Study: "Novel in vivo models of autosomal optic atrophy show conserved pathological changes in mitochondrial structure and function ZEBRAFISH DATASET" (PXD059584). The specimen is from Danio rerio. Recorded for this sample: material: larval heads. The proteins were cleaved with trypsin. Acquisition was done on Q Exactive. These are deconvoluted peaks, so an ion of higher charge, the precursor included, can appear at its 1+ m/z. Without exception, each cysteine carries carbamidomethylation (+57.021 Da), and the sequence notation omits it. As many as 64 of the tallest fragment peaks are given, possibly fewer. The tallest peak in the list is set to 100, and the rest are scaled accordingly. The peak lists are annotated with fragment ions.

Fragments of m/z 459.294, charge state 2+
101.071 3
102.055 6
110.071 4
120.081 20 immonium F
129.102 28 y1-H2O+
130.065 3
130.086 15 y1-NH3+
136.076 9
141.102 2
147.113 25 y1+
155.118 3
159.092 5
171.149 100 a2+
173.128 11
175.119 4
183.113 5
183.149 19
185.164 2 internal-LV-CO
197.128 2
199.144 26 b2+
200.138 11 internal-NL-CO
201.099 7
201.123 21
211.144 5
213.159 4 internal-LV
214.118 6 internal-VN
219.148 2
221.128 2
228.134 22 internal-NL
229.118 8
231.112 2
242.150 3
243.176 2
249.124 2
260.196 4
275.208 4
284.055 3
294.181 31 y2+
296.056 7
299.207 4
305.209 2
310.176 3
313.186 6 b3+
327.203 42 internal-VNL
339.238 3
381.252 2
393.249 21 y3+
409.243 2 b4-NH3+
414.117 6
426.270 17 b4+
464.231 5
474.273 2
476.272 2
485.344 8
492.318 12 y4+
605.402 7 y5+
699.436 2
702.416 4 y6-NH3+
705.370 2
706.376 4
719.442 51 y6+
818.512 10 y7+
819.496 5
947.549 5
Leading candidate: VVNLVVFK, 0.99
Chemical formula: C45H76N10O10
Calculated mass: 916.5746 Da
Species: Danio rerio